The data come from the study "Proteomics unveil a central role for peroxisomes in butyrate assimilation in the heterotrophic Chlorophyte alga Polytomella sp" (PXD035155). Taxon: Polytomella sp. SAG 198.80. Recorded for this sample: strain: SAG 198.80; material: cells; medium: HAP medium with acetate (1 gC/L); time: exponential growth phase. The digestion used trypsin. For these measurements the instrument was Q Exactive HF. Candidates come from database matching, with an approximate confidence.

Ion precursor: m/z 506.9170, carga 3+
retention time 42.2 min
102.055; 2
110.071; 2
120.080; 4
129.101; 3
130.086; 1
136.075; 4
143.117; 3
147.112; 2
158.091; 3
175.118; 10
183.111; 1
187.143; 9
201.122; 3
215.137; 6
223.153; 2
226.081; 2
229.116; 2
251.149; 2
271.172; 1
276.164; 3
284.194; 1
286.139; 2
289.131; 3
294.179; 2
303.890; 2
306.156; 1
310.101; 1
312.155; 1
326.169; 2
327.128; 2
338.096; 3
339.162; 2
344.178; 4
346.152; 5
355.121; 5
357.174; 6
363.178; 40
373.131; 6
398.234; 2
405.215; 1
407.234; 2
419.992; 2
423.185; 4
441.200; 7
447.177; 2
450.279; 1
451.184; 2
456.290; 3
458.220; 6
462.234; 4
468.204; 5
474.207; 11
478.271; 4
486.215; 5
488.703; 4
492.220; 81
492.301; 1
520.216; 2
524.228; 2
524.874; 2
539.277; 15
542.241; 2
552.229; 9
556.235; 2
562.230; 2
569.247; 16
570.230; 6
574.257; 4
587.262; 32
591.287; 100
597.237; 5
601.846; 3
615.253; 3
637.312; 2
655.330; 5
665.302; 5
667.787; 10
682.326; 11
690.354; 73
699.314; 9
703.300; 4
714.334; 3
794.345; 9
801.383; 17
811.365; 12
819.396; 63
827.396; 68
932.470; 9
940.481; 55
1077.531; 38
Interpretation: TLENELEVVEGMR
How sure: secure
Modifications: none; Error: -6.8 ppm; Share of listed intensity explained: 59%; Bond coverage: 11 of 12; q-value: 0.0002; From protein: Uncharacterized protein (PPAR00522_LOCUS16354, A0A7S0V829); Residues: 209-221; Observed mass: 1517.729 Da
Assigned peaks: y5 591.287 | y4 492.220 | y6 690.354 | y7 819.396 | y3 363.178 | b5 587.262 | y7-18 801.383 | b5-18 569.247 | y4-18 474.207 | y1 175.118 | a2 187.143 | y8 932.470 | int. ENE 373.131 | b5-17 570.230 | int. LEN 357.174 | b4 458.220 | b2 215.137 | int. LENE 486.215 | int. ENE-18 355.121 | y3-17 346.152 | y5-17 574.257 | b3 344.178 | y1-17 158.091 | int. EV-28 201.122 | y2-17 289.131 | E immonium 102.055 | int. EV 229.116 | int. VEG 286.139 | int. LEN-18 339.162 | b3-18 326.169 | y2 306.156